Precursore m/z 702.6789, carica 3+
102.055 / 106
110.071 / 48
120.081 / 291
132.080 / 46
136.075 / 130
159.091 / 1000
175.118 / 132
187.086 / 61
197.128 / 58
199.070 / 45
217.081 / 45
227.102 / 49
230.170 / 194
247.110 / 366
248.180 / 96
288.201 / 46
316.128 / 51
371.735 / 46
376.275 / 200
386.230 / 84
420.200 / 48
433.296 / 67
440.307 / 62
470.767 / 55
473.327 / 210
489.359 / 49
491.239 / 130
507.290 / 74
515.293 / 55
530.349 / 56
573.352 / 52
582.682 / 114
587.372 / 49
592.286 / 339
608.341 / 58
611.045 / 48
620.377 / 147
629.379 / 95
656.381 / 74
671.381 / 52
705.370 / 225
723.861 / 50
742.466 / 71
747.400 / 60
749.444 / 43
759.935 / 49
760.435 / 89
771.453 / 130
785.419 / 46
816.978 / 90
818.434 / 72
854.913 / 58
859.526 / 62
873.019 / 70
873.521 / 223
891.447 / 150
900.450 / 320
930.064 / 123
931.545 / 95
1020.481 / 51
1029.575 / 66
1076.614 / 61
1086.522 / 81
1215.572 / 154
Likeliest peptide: [+229.1629]-PITDEDWEWLTANMR
P(correct): 0.50
Close rivals: [+229.1629]-PLTDEDWEWLTANMR, 0.50
I/L variants: identical fragment masses.
Measured neutral mass: 2105.015 Da
Annotated peaks for the leading candidate:
- 102.055: E immonium
- 159.091: W immonium
- 175.118: y1
- 230.170: cleaved tag
- 420.200: y3
- 440.307: b2
- 491.239: y4
- 592.286: y5
- 656.381: b4
- 705.370: y6
- 785.419: b5
- 891.447: y7
- 900.450: b6
- 1086.522: b7
- 1215.572: b8

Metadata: The specimen is from Oceanidesulfovibrio marinus. The sample: run type: fraction series; strain: CS1; material: cells. Proteolysis was carried out with trypsin. MS instrument: Q Exactive Plus | fragmentation: HCD.